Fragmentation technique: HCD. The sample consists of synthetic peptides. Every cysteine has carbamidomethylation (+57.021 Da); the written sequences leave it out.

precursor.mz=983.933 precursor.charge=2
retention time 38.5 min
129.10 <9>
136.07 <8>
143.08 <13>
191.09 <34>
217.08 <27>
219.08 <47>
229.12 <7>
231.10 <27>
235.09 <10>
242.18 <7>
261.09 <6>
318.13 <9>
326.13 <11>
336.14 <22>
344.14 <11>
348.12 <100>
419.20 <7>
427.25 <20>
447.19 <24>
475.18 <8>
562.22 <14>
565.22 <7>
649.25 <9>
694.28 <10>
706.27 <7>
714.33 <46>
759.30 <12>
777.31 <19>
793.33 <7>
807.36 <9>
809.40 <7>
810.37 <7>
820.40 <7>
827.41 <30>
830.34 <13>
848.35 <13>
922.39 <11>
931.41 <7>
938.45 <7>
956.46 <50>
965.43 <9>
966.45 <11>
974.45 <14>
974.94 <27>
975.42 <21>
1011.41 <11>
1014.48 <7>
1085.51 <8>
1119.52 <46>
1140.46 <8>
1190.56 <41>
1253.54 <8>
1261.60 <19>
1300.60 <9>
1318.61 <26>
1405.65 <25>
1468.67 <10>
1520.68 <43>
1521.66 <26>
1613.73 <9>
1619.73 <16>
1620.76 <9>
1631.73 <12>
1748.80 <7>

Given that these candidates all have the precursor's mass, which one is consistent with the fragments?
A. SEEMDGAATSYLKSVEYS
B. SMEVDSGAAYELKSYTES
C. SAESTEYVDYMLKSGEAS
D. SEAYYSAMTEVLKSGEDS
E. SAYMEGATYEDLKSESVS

Choose B, SMEVDSGAAYELKSYTES.

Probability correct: 99%
Assigned peaks: b3 (348.12); y8 (956.46); b2 (219.08); y6 (714.33); y9 (1119.52); y14 (1520.68); y10 (1190.56); a2 (191.09); y7 (827.41); internal TE (231.10); y2-18 (217.08); precursor-18(2+) (974.94); y12 (1318.61); y13 (1405.65); b4 (447.19); y3 (336.14); precursor-17(2+) (975.42); b8 (777.31); y11 (1261.60); y15 (1619.73); b5 (562.22); internal AA (143.08); b9 (848.35); b9-18 (830.34); b8-18 (759.30); b15 (1631.73); internal EVD (344.14); b10 (1011.41); internal EVD-18 (326.13); b17-18(2+) (922.39); y2 (235.09); b14 (1468.67); b15-18 (1613.73); y12-18 (1300.60); b6 (649.25); b15-18(2+) (807.36); y3-18 (318.13); b11 (1140.46); imm(Y) (136.07); b12 (1253.54); y8-18 (938.45); b7 (706.27); internal EV (229.12); internal LK (242.18); y15(2+) (810.37); b17(2+) (931.41); a4 (419.20); y7-18 (809.40); y16 (1748.80); internal ME (261.09)